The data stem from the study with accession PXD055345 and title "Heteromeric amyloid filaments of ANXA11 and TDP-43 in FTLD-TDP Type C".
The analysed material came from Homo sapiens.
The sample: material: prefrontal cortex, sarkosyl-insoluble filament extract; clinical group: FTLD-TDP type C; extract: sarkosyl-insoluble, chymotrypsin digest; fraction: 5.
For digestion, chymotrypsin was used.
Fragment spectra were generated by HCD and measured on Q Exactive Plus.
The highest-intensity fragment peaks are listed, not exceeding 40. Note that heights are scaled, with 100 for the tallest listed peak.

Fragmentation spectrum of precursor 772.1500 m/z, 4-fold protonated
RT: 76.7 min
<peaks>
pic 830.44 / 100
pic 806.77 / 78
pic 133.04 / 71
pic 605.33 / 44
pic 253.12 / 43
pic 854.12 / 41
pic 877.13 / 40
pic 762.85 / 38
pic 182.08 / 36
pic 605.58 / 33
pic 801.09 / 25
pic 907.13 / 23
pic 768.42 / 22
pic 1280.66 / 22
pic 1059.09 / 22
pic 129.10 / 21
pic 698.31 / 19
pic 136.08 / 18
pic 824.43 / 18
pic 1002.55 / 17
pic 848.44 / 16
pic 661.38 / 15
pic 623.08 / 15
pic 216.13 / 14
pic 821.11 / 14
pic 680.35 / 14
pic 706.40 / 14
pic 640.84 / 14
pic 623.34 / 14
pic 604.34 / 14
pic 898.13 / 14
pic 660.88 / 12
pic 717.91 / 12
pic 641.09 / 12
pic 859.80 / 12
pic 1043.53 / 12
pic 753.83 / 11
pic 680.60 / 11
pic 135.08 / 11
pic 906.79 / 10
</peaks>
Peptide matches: {"SKNSKPIHTTILNPHVHVIGEDAAC[Carbamidomethyl]IAY": "90%"}
Formula: C136H217N39O41S
Calculated mass: 3084.5815 Da
Precursor error: -3.4 ppm
Explained intensity: 56%
Source protein: Calcium/calmodulin-dependent protein kinase type II subunit gamma (CAMK2G, Q13555)
Position in protein: 484-511
Organism: Homo sapiens
Peak annotations: 182.08 -> y(1) +Y; 253.12 -> y(2) +A; 216.13 -> b(2) +SK; 604.34 -> b(11)^2+; 660.88 -> b(12)^2+ +L; 717.91 -> b(13)^2+ +N; 1002.55 -> b(18)^2+; 1059.09 -> b(19)^2+ +I; 706.40 -> b(19)^3+; 768.42 -> b(21)^3+ +GE; 806.77 -> b(22)^3+ +D; 830.44 -> b(23)^3+ +A; 1280.66 -> b(24)^2+ +A; 854.12 -> b(24)^3+; 133.04 -> C(cam) immonium; 136.08 -> Y immonium; 661.38 -> b(12)^2+ iso1